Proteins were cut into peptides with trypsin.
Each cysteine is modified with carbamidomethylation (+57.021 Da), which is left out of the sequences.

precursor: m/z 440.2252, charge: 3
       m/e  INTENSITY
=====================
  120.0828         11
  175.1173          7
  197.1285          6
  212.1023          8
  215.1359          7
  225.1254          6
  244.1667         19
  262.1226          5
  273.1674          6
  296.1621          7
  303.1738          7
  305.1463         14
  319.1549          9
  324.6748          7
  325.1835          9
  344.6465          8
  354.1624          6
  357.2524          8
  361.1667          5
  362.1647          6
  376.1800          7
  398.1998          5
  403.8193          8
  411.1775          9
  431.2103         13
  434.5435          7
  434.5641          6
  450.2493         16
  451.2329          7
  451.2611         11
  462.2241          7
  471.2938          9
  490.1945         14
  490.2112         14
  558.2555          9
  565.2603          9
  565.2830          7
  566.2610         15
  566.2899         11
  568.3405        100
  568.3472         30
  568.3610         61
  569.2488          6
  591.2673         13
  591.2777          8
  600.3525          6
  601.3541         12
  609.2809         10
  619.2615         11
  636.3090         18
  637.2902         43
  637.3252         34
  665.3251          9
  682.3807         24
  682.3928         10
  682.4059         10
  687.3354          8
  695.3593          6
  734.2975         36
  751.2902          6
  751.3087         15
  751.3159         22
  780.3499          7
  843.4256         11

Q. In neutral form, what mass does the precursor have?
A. First m/z − 1.00728, then × 3: 1317.654 Da.

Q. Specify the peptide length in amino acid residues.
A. 11 residues long.

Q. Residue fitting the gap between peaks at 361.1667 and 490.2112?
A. A difference of 129.0445 is observed; it matches glutamate (E), residue mass 129.0426.

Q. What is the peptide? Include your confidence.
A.
- GRM[Oxidation]EFNPNLPK (prob. 0.99)

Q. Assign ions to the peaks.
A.
120.0828  imm. F
244.1667  y2
357.2524  y3
361.1667  b3
434.5435  p-NH3+++
471.2938  y4
490.2112  b4
568.3472  y5
619.2615  b5-H2O
682.3928  y6
734.2975  b6-NH3
751.3159  b6

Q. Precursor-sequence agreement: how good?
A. The theoretical value, m/z 440.2239, yields a relative error of +2.9 ppm.